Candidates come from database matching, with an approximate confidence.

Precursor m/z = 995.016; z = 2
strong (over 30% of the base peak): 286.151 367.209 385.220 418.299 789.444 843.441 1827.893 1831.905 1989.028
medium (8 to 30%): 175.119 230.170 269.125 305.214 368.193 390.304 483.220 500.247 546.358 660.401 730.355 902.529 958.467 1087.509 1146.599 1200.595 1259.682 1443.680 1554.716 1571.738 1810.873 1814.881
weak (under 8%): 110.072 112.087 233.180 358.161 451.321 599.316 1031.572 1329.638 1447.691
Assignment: [TMTpro]-LQNEIEDLMVDVE[Dehydrated]R
Confidence in the match: strong, 90%
Calculated monoisotopic mass: 1988.0209 Da
Matched intensity: 79%
Neutral mass: 1988.017 Da
Stretches of unproven order: none
Explained peaks: 286.151 [y2], 385.220 [y3], 843.441 [y7], 367.209 [y3-H2O], 1989.028 [parent], 418.299 [b1], 789.444 [b4], 1146.599 [b7], 390.304 [a1], 305.214 [tag ion], 546.358 [b2], 958.467 [y8], 1443.680 [y12], 500.247 [y4], 1200.595 [y10], 902.529 [b5], 660.401 [b3], 483.220 [y4-NH3], 1259.682 [b8], 368.193 [y3-NH3], 1554.716 [y13-NH3], 1087.509 [y9], 1571.738 [y13], 269.125 [y2-NH3], 730.355 [y6], 175.119 [y1], 1329.638 [y11], 599.316 [y5], 112.087 [immonium R-NH3], 358.161 [int. IED], 1031.572 [b6]

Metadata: The origin of the sample is Homo sapiens. The sample was digested using trypsin. Instrument of acquisition: Q Exactive HF-X. These are deconvoluted peaks, so an ion of higher charge, the precursor included, can appear at its 1+ m/z.